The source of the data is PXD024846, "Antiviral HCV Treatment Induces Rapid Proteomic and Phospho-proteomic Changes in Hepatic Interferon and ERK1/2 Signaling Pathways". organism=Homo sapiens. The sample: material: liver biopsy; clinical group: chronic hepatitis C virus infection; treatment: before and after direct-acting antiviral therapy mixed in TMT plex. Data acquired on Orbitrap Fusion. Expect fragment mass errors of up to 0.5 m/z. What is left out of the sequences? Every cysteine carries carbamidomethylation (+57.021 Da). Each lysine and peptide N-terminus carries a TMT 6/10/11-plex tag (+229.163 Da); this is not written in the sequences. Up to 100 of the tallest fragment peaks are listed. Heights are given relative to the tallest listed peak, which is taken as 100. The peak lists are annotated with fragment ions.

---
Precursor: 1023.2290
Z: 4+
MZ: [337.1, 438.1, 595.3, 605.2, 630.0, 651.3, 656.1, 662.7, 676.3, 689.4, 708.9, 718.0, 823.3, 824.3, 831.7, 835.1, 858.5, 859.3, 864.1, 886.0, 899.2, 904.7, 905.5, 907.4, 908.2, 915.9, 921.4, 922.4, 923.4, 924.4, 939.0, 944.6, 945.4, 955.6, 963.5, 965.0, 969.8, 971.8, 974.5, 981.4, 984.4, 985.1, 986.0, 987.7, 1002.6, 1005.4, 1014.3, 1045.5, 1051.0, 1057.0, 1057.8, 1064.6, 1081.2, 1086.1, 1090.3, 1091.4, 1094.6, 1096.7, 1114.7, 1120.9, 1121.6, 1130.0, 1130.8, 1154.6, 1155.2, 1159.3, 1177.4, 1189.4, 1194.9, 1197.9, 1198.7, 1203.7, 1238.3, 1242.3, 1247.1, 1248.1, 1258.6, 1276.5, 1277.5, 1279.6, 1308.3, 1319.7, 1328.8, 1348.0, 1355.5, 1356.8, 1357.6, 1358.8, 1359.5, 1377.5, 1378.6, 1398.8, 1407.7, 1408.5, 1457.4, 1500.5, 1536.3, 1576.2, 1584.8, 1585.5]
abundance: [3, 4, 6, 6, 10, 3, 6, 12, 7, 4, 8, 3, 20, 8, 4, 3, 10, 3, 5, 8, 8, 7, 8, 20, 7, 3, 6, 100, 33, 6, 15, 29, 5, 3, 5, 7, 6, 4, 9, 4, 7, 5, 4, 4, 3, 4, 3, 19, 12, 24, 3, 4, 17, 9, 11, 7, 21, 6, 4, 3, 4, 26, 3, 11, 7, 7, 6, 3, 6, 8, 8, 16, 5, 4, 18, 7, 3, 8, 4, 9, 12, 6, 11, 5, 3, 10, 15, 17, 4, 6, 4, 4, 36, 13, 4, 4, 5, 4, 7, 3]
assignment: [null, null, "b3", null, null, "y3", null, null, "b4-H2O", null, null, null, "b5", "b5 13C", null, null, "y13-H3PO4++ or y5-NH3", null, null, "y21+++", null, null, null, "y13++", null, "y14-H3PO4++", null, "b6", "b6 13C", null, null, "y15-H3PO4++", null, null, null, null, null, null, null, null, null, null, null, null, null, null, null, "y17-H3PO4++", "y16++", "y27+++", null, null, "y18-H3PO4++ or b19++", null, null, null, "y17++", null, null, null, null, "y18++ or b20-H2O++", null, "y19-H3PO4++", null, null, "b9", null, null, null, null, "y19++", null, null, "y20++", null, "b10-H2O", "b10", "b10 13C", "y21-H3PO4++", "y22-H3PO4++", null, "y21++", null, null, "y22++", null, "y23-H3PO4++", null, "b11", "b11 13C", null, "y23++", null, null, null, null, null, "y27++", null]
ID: YSDVEVPASVTGYSFASDGDSGTCS[Phospho]PLRHSFQK
Confidence: 0.50
Also possible: YSDVEVPASVTGYSFASDGDSGTCSPLRHS[Phospho]FQK [0.35]; YSDVEVPASVTGYSFASDGDS[Phospho]GTCSPLRHSFQK [0.05]; YSDVEVPASVTGYSFASDGDSGT[Phospho]CSPLRHSFQK [0.05]
The peaks do not settle the modification site.
Organism: Homo sapiens